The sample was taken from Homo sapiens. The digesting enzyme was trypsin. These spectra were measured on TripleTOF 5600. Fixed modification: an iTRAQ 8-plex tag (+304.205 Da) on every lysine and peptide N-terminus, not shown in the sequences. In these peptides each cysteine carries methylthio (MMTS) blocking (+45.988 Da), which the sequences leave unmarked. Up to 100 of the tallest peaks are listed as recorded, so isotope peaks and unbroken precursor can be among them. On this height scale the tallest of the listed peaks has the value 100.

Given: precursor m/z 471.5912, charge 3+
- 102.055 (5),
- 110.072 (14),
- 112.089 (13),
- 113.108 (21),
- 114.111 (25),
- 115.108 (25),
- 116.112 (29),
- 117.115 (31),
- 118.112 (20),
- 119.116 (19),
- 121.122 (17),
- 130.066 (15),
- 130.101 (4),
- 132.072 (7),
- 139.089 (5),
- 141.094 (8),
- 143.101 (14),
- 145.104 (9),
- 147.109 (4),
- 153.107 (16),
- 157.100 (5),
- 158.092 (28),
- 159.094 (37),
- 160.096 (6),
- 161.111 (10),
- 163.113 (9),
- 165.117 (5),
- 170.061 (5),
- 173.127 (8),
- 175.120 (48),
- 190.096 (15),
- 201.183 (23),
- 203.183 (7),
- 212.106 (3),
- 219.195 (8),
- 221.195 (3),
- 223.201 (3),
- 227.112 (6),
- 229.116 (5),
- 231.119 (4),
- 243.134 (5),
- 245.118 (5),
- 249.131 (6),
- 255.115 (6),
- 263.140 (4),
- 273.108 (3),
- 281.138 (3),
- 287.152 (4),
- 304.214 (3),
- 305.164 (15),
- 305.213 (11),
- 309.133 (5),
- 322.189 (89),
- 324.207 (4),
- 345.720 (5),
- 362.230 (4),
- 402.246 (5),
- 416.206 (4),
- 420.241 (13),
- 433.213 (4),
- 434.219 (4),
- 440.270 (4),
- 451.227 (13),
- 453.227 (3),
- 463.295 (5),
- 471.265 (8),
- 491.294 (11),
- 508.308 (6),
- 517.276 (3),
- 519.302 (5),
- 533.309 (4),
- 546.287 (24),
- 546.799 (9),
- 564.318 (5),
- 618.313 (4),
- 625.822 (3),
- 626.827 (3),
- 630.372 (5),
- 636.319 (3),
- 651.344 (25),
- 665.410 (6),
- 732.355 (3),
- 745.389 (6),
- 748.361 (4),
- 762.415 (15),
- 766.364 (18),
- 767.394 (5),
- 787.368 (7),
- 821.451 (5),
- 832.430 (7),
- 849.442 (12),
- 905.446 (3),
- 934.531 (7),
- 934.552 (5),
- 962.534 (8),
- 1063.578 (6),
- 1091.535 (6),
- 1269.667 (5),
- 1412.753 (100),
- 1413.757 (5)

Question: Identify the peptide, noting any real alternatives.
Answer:
1. WRDSLEFR (99%)

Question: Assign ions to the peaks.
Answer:
- 175.120: y1
- 322.189: y2
- 451.227: y3
- 564.318: y4
- 651.344: y5
- 766.364: y6
- 491.294: b1
- 762.415: b3
- 849.442: b4
- 962.534: b5
- 546.287: b6^2
- 158.092: y1-NH3
- 305.164: y2-NH3
- 433.213: y3-H2O
- 748.361: y6-H2O
- 905.446: y7-NH3
- 453.227: y7-NH3^2
- 630.372: b2-NH3
- 745.389: b3-NH3
- 832.430: b4-NH3
- 463.295: a1
- 821.451: a4
- 934.531: a5
- 1412.753: parent
- 243.134: internal LE
- 102.055: imm. E
- 159.094: imm. W
- 305.213: whole tag
- 113.108: reporter ion
- 114.111: reporter ion
- 115.108: reporter ion
- 116.112: reporter ion
- 117.115: reporter ion
- 118.112: reporter ion
- 119.116: reporter ion
- 121.122: reporter ion
- 160.096: imm. W 13C
- 1413.757: parent 13C

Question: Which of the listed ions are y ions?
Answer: y1, y2, y3, y4, y5 and y6.